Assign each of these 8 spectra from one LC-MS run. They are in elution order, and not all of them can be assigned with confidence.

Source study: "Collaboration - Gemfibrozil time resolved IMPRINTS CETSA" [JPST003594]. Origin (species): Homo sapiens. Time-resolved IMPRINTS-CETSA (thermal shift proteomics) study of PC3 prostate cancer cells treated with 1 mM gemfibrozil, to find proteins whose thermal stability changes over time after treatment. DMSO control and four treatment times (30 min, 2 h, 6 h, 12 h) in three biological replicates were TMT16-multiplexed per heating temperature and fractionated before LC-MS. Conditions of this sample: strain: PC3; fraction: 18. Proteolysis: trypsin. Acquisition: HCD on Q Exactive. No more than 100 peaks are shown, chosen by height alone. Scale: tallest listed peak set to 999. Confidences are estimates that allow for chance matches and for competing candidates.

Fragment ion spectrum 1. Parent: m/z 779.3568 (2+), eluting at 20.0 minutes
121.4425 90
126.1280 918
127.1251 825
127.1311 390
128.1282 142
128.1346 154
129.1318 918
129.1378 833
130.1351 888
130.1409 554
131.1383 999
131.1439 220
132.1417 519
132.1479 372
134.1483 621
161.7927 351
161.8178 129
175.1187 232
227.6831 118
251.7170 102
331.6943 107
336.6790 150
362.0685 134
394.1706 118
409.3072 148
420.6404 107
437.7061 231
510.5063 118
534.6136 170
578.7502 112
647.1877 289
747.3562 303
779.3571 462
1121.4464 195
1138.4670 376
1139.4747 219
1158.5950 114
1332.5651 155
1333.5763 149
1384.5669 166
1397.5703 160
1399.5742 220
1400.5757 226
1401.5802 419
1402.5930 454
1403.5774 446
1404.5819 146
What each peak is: none
Proposed peptides: unassigned

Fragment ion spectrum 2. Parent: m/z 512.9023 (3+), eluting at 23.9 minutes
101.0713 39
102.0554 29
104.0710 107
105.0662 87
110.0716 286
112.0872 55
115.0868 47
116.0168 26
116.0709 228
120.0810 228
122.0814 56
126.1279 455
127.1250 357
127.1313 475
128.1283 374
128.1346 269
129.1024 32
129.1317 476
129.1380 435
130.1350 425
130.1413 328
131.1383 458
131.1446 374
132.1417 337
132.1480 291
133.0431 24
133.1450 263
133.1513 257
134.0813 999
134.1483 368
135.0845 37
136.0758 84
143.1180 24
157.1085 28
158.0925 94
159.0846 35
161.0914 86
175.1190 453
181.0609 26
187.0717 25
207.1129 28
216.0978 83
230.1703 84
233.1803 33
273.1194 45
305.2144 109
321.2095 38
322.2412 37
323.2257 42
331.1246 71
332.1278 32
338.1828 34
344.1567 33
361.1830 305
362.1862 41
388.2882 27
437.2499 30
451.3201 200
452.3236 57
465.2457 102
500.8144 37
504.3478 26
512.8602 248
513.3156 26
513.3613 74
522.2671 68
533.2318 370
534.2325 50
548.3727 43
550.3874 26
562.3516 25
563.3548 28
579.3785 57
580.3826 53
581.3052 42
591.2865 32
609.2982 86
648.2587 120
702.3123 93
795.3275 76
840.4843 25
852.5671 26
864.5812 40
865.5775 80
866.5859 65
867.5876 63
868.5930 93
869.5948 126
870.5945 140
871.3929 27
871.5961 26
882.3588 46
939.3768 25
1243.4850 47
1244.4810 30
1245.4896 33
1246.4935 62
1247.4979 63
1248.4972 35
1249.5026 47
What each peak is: none
Proposed peptides: none found

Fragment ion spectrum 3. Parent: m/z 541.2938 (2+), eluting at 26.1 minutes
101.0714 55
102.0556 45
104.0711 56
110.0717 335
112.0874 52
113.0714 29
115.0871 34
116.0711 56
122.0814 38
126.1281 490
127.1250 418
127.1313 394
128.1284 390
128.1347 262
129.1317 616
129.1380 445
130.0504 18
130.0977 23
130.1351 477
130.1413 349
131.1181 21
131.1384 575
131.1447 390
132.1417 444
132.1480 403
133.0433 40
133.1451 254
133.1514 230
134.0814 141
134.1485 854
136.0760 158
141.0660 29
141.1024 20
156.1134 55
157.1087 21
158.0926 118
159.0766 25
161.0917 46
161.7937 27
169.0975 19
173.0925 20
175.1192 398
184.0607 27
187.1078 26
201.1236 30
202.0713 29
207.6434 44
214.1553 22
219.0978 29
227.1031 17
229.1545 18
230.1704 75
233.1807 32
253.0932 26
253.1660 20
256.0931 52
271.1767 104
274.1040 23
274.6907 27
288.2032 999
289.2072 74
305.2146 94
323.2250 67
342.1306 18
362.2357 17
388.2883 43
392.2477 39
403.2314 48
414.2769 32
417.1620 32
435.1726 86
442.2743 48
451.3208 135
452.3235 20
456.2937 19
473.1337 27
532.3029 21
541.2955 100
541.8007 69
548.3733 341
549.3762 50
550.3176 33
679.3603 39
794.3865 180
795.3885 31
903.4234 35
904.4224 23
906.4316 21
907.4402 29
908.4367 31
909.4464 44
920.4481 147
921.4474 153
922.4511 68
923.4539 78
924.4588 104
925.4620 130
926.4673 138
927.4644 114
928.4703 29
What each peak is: 175.1192 (y1), 288.2032 (y2), 403.2314 (y3), 392.2477 (b1), 550.3176 (b3), 679.3603 (b4), 794.3865 (b5), 157.1087 (y1-H2O), 158.0926 (y1-NH3), 271.1767 (y2-NH3), 532.3029 (b3-H2O), 541.2955 (precursor^2), 102.0556 (immonium E), 112.0874 (immonium R-NH3), 305.2146 (cleaved tag), 126.1281 (reporter ion), 127.1250 (reporter ion), 127.1313 (reporter ion), 128.1284 (reporter ion), 128.1347 (reporter ion), 129.1317 (reporter ion), 129.1380 (reporter ion), 130.1351 (reporter ion), 130.1413 (reporter ion), 131.1384 (reporter ion), 131.1447 (reporter ion), 132.1417 (reporter ion), 132.1480 (reporter ion), 133.1451 (reporter ion), 133.1514 (reporter ion), 134.1485 (reporter ion), 289.2072 (y2 iso1), 541.8007 (precursor^2 iso1), 795.3885 (b5 iso1)
Proposed peptides:
* (tmtpro)-SGTEDLR | very low

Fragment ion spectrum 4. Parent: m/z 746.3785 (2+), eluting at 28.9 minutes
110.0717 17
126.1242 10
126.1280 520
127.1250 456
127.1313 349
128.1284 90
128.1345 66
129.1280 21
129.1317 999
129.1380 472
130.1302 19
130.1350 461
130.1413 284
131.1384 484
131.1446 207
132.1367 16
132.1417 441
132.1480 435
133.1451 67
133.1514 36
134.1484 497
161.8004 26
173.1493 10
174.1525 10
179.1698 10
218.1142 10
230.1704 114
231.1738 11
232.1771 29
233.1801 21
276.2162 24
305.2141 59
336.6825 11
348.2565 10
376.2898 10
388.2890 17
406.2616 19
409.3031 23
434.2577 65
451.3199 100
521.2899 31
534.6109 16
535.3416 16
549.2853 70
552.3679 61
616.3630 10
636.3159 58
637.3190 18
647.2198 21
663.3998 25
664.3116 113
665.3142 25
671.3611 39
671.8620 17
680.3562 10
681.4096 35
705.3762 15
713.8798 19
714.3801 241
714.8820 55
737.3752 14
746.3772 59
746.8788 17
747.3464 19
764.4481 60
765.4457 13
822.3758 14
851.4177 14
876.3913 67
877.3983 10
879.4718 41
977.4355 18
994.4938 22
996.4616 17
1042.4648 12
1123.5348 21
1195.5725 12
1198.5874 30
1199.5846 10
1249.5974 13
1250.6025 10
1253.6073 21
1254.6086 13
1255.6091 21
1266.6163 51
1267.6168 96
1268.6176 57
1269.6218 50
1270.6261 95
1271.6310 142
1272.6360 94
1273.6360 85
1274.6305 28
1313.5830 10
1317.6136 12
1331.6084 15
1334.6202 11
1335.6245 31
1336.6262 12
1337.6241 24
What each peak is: 451.3199 (y1), 552.3679 (y2), 681.4096 (y3), 434.2577 (b1), 549.2853 (b2), 664.3116 (b3), 535.3416 (y2-NH3), 663.3998 (y3-H2O), 764.4481 (y4-CH4SO), 879.4718 (y5-CH4SO), 747.3464 (b4-CH4SO), 876.3913 (b5-CH4SO), 977.4355 (b6-CH4SO), 406.2616 (a1), 521.2899 (a2), 636.3159 (a3), 714.3801 (precursor-CH4SO^2), 737.3752 (precursor-H2O^2), 746.3772 (precursor^2), 305.2141 (cleaved tag), 126.1242 (reporter ion), 126.1280 (reporter ion), 127.1250 (reporter ion), 127.1313 (reporter ion), 128.1284 (reporter ion), 128.1345 (reporter ion), 129.1280 (reporter ion), 129.1317 (reporter ion), 129.1380 (reporter ion), 130.1302 (reporter ion), 130.1350 (reporter ion), 130.1413 (reporter ion), 131.1384 (reporter ion), 131.1446 (reporter ion), 132.1367 (reporter ion), 132.1417 (reporter ion), 132.1480 (reporter ion), 133.1451 (reporter ion), 133.1514 (reporter ion), 134.1484 (reporter ion), 637.3190 (a3 iso1), 665.3142 (b3 iso1), 714.8820 (precursor-CH4SO^2 iso1), 746.8788 (precursor^2 iso1), 765.4457 (y4-CH4SO iso1), 877.3983 (b5-CH4SO iso1)
Proposed peptides:
* (tmtpro)-EDDM(ox)ETK(tmtpro) | moderate

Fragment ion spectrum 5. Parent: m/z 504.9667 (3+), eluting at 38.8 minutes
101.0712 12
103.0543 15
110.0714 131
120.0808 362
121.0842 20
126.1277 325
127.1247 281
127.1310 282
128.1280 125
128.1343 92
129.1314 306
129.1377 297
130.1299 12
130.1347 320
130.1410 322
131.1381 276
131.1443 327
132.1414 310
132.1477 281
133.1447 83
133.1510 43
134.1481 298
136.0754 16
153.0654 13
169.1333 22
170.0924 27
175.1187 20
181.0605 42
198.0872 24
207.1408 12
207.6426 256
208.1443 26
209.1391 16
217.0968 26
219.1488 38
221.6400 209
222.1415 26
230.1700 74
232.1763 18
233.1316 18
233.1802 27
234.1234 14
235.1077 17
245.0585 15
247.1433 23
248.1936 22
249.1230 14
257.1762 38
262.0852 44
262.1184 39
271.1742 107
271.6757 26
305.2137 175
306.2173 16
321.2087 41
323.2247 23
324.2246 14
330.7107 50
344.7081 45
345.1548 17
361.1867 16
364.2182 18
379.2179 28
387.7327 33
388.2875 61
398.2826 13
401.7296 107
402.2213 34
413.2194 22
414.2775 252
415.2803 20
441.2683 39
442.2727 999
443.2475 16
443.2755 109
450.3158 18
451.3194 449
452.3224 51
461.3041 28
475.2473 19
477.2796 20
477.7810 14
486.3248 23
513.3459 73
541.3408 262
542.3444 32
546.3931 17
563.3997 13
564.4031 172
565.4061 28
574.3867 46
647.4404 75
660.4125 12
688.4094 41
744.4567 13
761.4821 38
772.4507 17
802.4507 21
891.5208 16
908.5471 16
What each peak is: 451.3194 (y1), 564.4031 (y2), 442.2727 (b1), 221.6400 (b1^2), 541.3408 (b2), 271.1742 (b2^2), 688.4094 (b3), 344.7081 (b3^2), 802.4507 (b4), 401.7296 (b4^2), 475.2473 (b5^2), 546.3931 (y2-H2O), 647.4404 (y3-CH4SO), 761.4821 (y4-CH4SO), 908.5471 (y5-CH4SO), 414.2775 (a1), 513.3459 (a2), 660.4125 (a3), 219.1488 (internal VF-CO), 234.1234 (internal FN-CO), 247.1433 (internal VF), 262.0852 (internal NM(ox)), 262.1184 (internal FN), 361.1867 (internal VFN), 110.0714 (immonium H), 120.0808 (immonium F), 305.2137 (cleaved tag), 126.1277 (reporter ion), 127.1247 (reporter ion), 127.1310 (reporter ion), 128.1280 (reporter ion), 128.1343 (reporter ion), 129.1314 (reporter ion), 129.1377 (reporter ion), 130.1299 (reporter ion), 130.1347 (reporter ion), 130.1410 (reporter ion), 131.1381 (reporter ion), 131.1443 (reporter ion), 132.1414 (reporter ion), 132.1477 (reporter ion), 133.1447 (reporter ion), 133.1510 (reporter ion), 134.1481 (reporter ion), 121.0842 (immonium F iso1), 222.1415 (b1^2 iso1), 271.6757 (b2^2 iso1), 306.2173 (cleaved tag iso1), 415.2803 (a1 iso1), 443.2755 (b1 iso1), 452.3224 (y1 iso1), 542.3444 (b2 iso1), 565.4061 (y2 iso1)
Proposed peptides:
* (tmtpro)-HVFNM(ox)LK(tmtpro) | very high
Chemical formula: C57[13C]14H115N13[15N]4O16S
Calculated monoisotopic mass: 1511.8780 Da
Mass error: +0.2 ppm
Protein: Amyloid-beta precursor protein (APP, P05067)
Order taken from the database: none

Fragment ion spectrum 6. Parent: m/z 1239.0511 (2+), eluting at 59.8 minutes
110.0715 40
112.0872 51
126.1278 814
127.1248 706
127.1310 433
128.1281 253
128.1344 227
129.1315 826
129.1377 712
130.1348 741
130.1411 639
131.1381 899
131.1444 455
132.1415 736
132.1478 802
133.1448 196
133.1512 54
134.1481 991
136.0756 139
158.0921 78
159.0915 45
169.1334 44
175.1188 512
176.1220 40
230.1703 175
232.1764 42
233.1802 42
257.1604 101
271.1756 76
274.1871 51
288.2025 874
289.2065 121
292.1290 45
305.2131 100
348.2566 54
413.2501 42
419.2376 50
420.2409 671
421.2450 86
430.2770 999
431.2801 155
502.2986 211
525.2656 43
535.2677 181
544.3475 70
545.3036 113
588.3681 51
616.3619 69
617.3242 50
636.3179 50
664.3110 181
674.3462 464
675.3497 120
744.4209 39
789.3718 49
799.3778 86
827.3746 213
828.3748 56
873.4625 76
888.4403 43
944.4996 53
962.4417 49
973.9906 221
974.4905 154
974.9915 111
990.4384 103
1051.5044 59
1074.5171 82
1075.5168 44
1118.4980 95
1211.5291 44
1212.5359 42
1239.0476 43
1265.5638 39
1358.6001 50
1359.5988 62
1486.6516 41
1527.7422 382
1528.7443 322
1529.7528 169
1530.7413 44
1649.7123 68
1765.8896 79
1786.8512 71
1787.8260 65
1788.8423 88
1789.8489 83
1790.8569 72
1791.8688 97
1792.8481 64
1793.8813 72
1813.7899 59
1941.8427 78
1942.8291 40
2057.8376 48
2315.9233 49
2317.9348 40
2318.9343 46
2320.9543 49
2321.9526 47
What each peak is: none
Proposed peptides: not identified

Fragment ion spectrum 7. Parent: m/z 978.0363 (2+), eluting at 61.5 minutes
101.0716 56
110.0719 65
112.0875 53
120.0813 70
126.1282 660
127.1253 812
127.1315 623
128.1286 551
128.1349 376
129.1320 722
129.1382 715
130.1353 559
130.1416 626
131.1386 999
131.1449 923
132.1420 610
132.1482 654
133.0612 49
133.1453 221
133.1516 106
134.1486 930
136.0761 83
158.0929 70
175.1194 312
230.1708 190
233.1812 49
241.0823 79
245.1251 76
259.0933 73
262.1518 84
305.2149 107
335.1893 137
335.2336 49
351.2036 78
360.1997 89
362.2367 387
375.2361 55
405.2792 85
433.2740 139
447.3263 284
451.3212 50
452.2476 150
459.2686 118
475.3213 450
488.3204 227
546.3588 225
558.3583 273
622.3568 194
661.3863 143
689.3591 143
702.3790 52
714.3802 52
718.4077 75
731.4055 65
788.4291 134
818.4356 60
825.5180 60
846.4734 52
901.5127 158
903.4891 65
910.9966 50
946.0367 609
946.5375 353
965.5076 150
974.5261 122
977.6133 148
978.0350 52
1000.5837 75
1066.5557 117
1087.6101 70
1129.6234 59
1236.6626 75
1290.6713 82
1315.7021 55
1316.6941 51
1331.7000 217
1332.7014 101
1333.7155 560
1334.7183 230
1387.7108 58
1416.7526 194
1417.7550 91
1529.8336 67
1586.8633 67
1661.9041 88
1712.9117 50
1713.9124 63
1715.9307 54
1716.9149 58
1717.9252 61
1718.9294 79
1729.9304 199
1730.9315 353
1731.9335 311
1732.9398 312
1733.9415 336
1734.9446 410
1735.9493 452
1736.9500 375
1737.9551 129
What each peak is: 175.1194 (y1), 262.1518 (y2), 375.2361 (y3), 488.3204 (y4), 731.4055 (y6), 818.4356 (y7), 965.5076 (y8), 1066.5557 (y9), 1236.6626 (y11), 1333.7155 (y12), 362.2367 (b1), 475.3213 (b2), 622.3568 (b3), 158.0929 (y1-NH3), 245.1251 (y2-NH3), 714.3802 (y6-NH3), 1315.7021 (y12-H2O), 1416.7526 (y13-CH4SO), 1529.8336 (y14-CH4SO), 558.3583 (b3-CH4SO), 825.5180 (b6-CH4SO), 447.3263 (a2), 946.0367 (precursor-CH4SO^2), 978.0350 (precursor^2), 112.0875 (immonium R-NH3), 120.0813 (immonium F), 305.2149 (cleaved tag), 126.1282 (reporter ion), 127.1253 (reporter ion), 127.1315 (reporter ion), 128.1286 (reporter ion), 128.1349 (reporter ion), 129.1320 (reporter ion), 129.1382 (reporter ion), 130.1353 (reporter ion), 130.1416 (reporter ion), 131.1386 (reporter ion), 131.1449 (reporter ion), 132.1420 (reporter ion), 132.1482 (reporter ion), 133.1453 (reporter ion), 133.1516 (reporter ion), 134.1486 (reporter ion), 946.5375 (precursor-CH4SO^2 iso1), 1316.6941 (y12-H2O iso1), 1334.7183 (y12 iso1), 1417.7550 (y13-CH4SO iso1)
Proposed peptides:
* (tmtpro)-GLM(ox)PGLTFSNELISR | very high
Chemical formula: C80[13C]7H144N20[15N]2O26S
Calculated monoisotopic mass: 1954.0518 Da
Mass error: +3.2 ppm
Order taken from the database: G5-L6, N10-E11

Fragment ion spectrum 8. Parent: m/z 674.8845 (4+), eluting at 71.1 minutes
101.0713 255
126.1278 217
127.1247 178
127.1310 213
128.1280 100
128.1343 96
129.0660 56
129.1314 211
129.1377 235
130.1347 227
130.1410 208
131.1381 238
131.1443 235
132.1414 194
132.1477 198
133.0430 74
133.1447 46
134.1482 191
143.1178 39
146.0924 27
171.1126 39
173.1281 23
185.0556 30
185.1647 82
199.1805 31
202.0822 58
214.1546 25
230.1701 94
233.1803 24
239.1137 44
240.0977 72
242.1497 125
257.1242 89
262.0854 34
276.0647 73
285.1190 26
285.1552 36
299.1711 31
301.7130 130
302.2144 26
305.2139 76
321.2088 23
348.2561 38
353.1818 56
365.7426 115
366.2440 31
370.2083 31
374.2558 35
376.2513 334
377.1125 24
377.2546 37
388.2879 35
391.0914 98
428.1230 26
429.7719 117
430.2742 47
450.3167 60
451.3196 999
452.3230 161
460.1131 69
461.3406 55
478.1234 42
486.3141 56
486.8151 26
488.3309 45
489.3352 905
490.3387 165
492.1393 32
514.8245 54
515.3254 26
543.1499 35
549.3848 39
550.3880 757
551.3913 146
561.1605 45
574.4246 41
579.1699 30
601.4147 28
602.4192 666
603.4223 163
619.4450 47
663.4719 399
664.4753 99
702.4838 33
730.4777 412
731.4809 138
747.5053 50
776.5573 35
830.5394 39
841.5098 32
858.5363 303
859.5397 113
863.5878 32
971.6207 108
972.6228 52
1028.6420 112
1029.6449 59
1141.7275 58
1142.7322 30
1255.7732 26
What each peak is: 451.3196 (y1), 550.3880 (y2), 663.4719 (y3), 776.5573 (y4), 863.5878 (y5), 376.2513 (b1), 489.3352 (b2), 602.4192 (b3), 730.4777 (b4), 858.5363 (b5), 971.6207 (b6), 1028.6420 (b7), 1141.7275 (b8), 1255.7732 (b9), 841.5098 (b5-NH3), 348.2561 (a1), 461.3406 (a2), 574.4246 (a3), 702.4838 (a4), 830.5394 (a5), 143.1178 (internal LG-CO), 171.1126 (internal LG), 202.0822 (internal NS), 214.1546 (internal LQ-CO), 242.1497 (internal LQ), 257.1242 (internal QQ), 262.0854 (internal TC(cam)), 276.0647 (internal C(cam)D), 285.1552 (internal GLN), 299.1711 (internal QLG), 370.2083 (internal LQQ), 377.1125 (internal TC(cam)D), 391.0914 (internal C(cam)DD), 478.1234 (internal C(cam)DDS), 492.1393 (internal TC(cam)DD), 101.0713 (immonium Q), 133.0430 (immonium C(cam)), 305.2139 (cleaved tag), 126.1278 (reporter ion), 127.1247 (reporter ion), 127.1310 (reporter ion), 128.1280 (reporter ion), 128.1343 (reporter ion), 129.1314 (reporter ion), 129.1377 (reporter ion), 130.1347 (reporter ion), 130.1410 (reporter ion), 131.1381 (reporter ion), 131.1443 (reporter ion), 132.1414 (reporter ion), 132.1477 (reporter ion), 133.1447 (reporter ion), 134.1482 (reporter ion), 377.2546 (b1 iso1), 452.3230 (y1 iso1), 490.3387 (b2 iso1), 551.3913 (y2 iso1), 603.4223 (b3 iso1), 664.4753 (y3 iso1), 731.4809 (b4 iso1), 859.5397 (b5 iso1), 972.6228 (b6 iso1), 1029.6449 (b7 iso1), 1142.7322 (b8 iso1)
Proposed peptides:
* (tmtpro)-AILQQLGLNSTC(cam)DDSILVK(tmtpro) | very high
Chemical formula: C105[13C]14H204N26[15N]4O37S
Calculated monoisotopic mass: 2695.5075 Da
Mass error: +0.5 ppm
Protein: Hexokinase-1 (HK1, P19367)
Order taken from the database: S10-D14